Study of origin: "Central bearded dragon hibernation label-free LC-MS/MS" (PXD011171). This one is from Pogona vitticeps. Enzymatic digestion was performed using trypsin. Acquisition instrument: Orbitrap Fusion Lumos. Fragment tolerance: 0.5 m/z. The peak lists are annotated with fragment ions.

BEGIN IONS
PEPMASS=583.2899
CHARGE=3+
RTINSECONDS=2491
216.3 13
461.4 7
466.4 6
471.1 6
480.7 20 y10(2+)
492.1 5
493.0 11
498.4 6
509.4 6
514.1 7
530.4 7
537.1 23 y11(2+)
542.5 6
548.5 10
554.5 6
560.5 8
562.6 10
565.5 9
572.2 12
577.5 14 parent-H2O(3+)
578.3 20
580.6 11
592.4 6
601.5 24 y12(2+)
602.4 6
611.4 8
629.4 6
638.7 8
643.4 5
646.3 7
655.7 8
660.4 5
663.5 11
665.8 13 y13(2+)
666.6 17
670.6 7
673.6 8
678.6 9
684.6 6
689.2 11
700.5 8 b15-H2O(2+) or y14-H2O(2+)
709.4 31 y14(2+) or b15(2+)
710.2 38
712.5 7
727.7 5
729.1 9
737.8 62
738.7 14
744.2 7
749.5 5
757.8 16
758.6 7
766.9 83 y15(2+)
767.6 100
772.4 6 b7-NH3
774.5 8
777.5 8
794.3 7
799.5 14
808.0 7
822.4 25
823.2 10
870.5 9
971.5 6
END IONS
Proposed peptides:
1) SQDSEEISVTGGGGLRR (0.90)
Chemical formula: C69H118N24O29 | Share of listed intensity explained: 25% | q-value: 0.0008 | Protein: Protein piccolo isoform X3 (PCLO, A0ABM5GGW9) | Position in protein: 1731-1747 | Order not fixed by the main ion series: S1-Q2, D3-S4, S8-R17